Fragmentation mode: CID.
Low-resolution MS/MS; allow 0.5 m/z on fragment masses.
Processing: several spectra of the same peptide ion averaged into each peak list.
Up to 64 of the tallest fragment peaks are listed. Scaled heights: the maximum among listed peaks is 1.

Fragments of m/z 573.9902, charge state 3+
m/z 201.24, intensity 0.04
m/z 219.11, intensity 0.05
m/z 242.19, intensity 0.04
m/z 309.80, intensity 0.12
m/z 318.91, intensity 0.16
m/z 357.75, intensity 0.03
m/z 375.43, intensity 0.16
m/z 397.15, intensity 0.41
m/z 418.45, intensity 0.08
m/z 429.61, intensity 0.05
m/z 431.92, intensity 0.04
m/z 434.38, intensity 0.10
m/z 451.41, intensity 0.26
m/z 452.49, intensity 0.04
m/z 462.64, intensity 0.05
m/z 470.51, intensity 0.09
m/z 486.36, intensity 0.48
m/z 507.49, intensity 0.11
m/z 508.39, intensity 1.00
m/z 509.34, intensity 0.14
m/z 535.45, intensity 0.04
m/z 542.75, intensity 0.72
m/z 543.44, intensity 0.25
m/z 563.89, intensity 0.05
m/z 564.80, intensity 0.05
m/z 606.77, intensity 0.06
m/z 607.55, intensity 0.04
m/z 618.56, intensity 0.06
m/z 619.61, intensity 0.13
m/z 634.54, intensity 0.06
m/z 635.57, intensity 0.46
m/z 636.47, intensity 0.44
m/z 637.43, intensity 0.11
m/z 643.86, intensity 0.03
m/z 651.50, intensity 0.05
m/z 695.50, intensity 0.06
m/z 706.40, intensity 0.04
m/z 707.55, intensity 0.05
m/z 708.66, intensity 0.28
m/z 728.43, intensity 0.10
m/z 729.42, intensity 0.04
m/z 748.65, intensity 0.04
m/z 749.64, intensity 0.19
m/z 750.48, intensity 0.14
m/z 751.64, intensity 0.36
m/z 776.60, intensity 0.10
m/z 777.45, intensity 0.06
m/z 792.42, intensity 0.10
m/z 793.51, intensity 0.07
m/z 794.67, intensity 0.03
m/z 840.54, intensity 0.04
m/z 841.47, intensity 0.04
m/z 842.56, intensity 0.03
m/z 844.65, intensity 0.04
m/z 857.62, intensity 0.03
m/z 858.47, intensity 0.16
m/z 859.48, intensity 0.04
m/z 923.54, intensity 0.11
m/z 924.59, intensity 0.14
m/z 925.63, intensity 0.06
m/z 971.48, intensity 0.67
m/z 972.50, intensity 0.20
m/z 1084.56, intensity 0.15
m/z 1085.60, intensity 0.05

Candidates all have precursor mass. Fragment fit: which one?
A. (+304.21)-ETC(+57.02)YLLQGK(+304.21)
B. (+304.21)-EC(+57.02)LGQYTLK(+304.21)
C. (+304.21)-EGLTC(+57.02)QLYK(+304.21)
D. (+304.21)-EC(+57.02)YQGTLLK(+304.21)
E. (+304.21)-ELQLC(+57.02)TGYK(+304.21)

Choice A, (+304.21)-ETC(+57.02)YLLQGK(+304.21).

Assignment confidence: almost certain
Marked peaks: 318.91: y3^2+, 375.43: y4^2+, 431.92: y5^2+, 434.38: b1 or y1-NH3, 451.41: y1, 452.49: y1 13C, 486.36: b5^2+, 508.39: y2, 509.34: y2 13C, 535.45: b2, 542.75: b6^2+, 635.57: b8^2+, 636.47: y3, 637.43: y3 13C, 643.86: y8^2+, 695.50: b3, 749.64: y4, 840.54: b4-H2O, 858.47: b4, 859.48: b4 13C, 971.48: b5, 972.50: b5 13C, 1084.56: b6, 1085.60: b6 13C